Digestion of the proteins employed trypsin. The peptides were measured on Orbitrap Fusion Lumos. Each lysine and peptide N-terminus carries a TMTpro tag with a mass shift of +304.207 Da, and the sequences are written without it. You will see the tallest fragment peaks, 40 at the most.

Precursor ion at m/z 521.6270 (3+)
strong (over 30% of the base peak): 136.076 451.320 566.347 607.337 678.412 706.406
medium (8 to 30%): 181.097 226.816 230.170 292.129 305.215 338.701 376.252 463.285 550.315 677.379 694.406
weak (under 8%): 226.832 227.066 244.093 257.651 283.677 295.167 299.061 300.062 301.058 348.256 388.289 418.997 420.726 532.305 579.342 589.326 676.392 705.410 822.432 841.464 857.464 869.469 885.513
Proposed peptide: ASSGVYQDK
Estimated confidence: 99%
Calculated mass: 1561.8597 Da | Mass error: -0.3 ppm | Cleavages seen: 8 of 8 | Measured neutral mass: 1561.859 Da | Order taken from the database: none
Fragment annotation: 607.337: b(4); 136.076: immonium Y; 706.406: b(5); 566.347: y(2); 451.320: y(1); 678.412: a(5); 677.379: y(3)-17; 694.406: y(3); 376.252: b(1); 305.215: intact tag; 550.315: b(3); 338.701: y(3)-18(2+); 463.285: b(2); 292.129: int. YQ; 589.326: b(4)-18; 532.305: b(3)-18; 579.342: a(4); 869.469: b(6); 283.677: y(2)(2+); 857.464: y(4); 676.392: y(3)-18; 244.093: int. QD; 348.256: a(1); 420.726: y(4)-17(2+)